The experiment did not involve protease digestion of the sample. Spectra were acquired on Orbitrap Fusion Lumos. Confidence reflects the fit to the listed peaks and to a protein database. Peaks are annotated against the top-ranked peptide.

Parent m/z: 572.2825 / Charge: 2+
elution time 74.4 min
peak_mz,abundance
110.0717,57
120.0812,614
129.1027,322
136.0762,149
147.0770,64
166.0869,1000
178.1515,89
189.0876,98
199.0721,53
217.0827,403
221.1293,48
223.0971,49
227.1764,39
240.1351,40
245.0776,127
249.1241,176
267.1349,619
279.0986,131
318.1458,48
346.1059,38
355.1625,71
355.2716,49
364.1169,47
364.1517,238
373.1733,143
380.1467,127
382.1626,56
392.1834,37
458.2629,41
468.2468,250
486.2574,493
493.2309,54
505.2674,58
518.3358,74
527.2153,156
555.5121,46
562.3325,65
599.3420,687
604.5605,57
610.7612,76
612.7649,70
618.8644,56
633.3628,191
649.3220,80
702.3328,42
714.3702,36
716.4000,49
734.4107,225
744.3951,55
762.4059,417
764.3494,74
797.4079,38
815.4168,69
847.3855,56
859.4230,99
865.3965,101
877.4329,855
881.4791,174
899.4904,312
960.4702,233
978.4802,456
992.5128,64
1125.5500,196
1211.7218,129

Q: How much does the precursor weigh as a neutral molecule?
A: It comes to 1142.550 Da, via (m/z − 1.00728) × 2.

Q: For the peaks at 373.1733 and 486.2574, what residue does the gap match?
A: The residue matching the gap of 113.0841 is leucine or isoleucine (L/I), residue mass 113.0841.

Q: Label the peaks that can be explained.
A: {"166.0869": "y1", "877.4329": "b7", "599.3420": "b5", "267.1349": "y2", "120.0812": "F immonium", "486.2574": "b4", "978.4802": "b8", "762.4059": "b6", "217.0827": "a2", "899.4904": "y7", "468.2468": "b4-H2O", "364.1517": "y3-H2O", "960.4702": "b8-H2O", "734.4107": "a6", "249.1241": "y2-H2O", "881.4791": "y7-H2O", "527.2153": "y4-H2O", "136.0762": "Y immonium", "373.1733": "b3", "279.0986": "int YD", "380.1467": "int YDT", "245.0776": "b2", "859.4230": "b7-H2O", "518.3358": "int KLLY", "355.1625": "b3-H2O", "505.2674": "int LLYD", "382.1626": "y3", "744.3951": "b6-H2O", "493.2309": "int LYDT", "355.2716": "int KLL", "458.2629": "a4", "227.1764": "int LL", "392.1834": "int LYD"}

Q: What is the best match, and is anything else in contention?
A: DEKLLYDTF [99%]

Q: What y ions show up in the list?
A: y1, y2, y3 and y7.

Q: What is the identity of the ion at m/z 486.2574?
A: m/z 486.2574 is assigned as b4, that is, the first 4 residues (DEKL), charge 1+.

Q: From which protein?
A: Splicing factor 3B subunit 4 (SF3B4, Q15427), residues 112 to 120.